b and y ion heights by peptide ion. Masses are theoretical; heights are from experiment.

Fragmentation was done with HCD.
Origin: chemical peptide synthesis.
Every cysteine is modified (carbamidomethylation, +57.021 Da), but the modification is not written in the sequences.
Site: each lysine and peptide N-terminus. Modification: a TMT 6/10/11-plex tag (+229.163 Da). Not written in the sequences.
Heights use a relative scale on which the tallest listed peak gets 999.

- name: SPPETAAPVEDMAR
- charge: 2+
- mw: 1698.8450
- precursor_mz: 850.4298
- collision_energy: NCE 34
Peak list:
175.119,140 <y1>;
246.156,20 <y2>;
317.202,729 <b1>;
377.197,420 <y3>;
414.255,20 <b2>;
492.223,120 <y4>;
621.266,20 <y5>;
640.350,80 <b4>;
643.806,70 <y12^2>;
692.332,999 <y13^2>;
741.398,50 <b5>;
812.435,90 <b6>;
817.387,240 <y7>;
883.472,210 <b7>;
888.424,110 <y8>;
959.461,90 <y9>;
1060.509,150 <y10>;
1079.593,10 <b9>;
1189.552,60 <y11>;
1208.636,30 <b10>;
1286.604,190 <y12>;
1323.663,90 <b11>;
1383.657,430 <y13>;
1525.741,20 <b13>
$$$$

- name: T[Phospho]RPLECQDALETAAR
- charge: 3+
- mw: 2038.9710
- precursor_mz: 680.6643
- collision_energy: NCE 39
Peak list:
175.119,999 <y1>;
246.156,60 <y2>;
284.146,40 <b2^2>;
317.193,150 <y3>;
411.184,40 <b1>;
418.241,649 <y4>;
453.736,40 <b5^2>;
547.283,470 <y5>;
597.781,120 <b7^2>;
655.294,230 <b8^2>;
660.367,400 <y6>;
690.813,190 <b9^2>;
731.405,839 <y7>;
815.404,70 <y14^2>;
846.432,380 <y8>;
974.490,130 <y9>;
1134.521,150 <y10>;
1473.700,110 <y13>
$$$$

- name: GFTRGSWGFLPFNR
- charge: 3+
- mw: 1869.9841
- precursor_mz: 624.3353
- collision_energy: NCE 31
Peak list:
175.119,559 <y1>;
267.145,130 <y4^2>;
323.687,60 <y5^2>;
346.208,170 <b4^2>;
374.719,40 <b5^2>;
418.235,40 <b6^2>;
434.260,50 <b2>;
436.230,40 <y3>;
511.274,70 <b7^2>;
533.283,559 <y4>;
539.785,100 <b8^2>;
613.319,430 <b9^2>;
646.367,210 <y5>;
669.861,999 <b10^2>;
718.388,90 <b11^2>;
791.922,240 <b12^2>;
793.436,190 <y6>;
848.943,519 <b13^2>;
850.457,410 <y7>;
1036.536,100 <y8>;
1123.568,50 <y9>;
1180.590,190 <y10>;
1225.632,60 <b9>
$$$$

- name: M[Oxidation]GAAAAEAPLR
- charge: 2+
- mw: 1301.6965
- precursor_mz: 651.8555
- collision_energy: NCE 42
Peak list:
175.119,819 <y1>;
288.203,30 <y2>;
377.206,70 <b1>;
385.256,240 <y3>;
434.227,20 <b2>;
456.293,999 <y4>;
505.264,30 <b3>;
576.301,60 <b4>;
585.336,70 <y5>;
647.338,90 <b5>;
656.373,90 <y6>;
718.376,70 <b6>;
727.410,110 <y7>;
798.447,160 <y8>;
847.418,70 <b7>;
869.484,180 <y9>;
918.455,30 <b8>;
926.505,599 <y10>
$$$$

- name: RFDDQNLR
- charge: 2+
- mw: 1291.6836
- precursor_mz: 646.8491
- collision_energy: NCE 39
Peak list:
175.119,639 <y1>;
288.203,110 <y2>;
382.200,220 <b4^2>;
386.271,170 <b1>;
402.246,50 <y3>;
446.230,50 <b5^2>;
503.251,260 <b6^2>;
530.305,999 <y4>;
533.340,40 <b2>;
559.793,200 <b7^2>;
645.331,480 <y5>;
648.367,390 <b3>;
760.358,70 <y6>;
763.394,579 <b4>;
891.452,30 <b5>;
907.427,190 <y7>;
1005.495,100 <b6>
$$$$

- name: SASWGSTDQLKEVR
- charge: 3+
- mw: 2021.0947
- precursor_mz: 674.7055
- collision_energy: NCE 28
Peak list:
175.119,330 <y1>;
274.187,729 <y2>;
317.202,100 <b1>;
380.748,30 <y4^2>;
388.239,90 <b2>;
403.230,40 <y3>;
437.290,30 <y5^2>;
475.271,110 <b3>;
501.319,999 <y6^2>;
558.832,40 <y7^2>;
609.356,20 <y8^2>;
661.351,150 <b4>;
681.383,50 <y10^2>;
718.372,70 <b5>;
760.488,20 <y4>;
774.423,40 <y11^2>;
805.404,50 <b6>;
810.443,80 <b11^2>;
817.939,50 <y12^2>;
853.457,30 <y13^2>;
874.965,330 <b12^2>;
906.452,30 <b7>;
924.499,120 <b13^2>;
1001.630,20 <y6>;
1021.479,240 <b8>;
1149.537,20 <b9>
$$$$

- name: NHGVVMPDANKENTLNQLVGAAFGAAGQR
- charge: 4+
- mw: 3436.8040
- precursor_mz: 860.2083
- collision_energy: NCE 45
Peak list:
175.119,330 <y1>;
241.140,310 <b2^2>;
269.650,999 <b3^2>;
303.178,30 <y2>;
319.185,899 <b4^2>;
344.213,320 <b1>;
360.199,90 <y3>;
368.719,529 <b5^2>;
431.236,90 <y4>;
434.239,40 <b6^2>;
481.272,230 <b2>;
502.273,90 <y5>;
538.294,699 <b3>;
540.279,40 <b8^2>;
559.295,340 <y6>;
575.797,10 <b9^2>;
584.315,30 <b12^3>;
637.362,719 <b4>;
706.363,280 <y7>;
725.401,10 <y19^3>;
736.430,529 <b5>;
777.400,220 <y8>;
787.426,40 <y16^2>;
811.448,40 <b11^2>;
848.437,110 <y9>;
867.471,280 <b6>;
875.969,70 <b12^2>;
901.468,30 <y24^3>;
905.459,609 <y10>;
932.991,90 <b13^2>;
960.513,10 <b23^3>;
983.514,40 <b14^2>;
986.520,20 <y27^3>;
1004.527,330 <y11>;
1040.057,20 <b15^2>;
1079.551,70 <b8>;
1088.571,20 <b28^3>;
1097.078,30 <b16^2>;
1117.611,60 <y12>;
1264.631,20 <b10>
$$$$

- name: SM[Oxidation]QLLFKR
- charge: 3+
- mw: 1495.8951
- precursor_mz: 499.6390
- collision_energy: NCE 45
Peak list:
175.119,999 <y1>;
266.692,57 <y2^2>;
317.202,390 <b1>;
340.226,69 <y3^2>;
396.768,92 <y4^2>;
453.310,103 <y5^2>;
464.238,126 <b2>;
517.340,161 <y6^2>;
532.377,46 <y2>;
592.296,149 <b3>;
679.445,115 <y3>;
705.380,23 <b4>;
792.529,115 <y4>;
818.464,11 <b5>;
905.613,69 <y5>
$$$$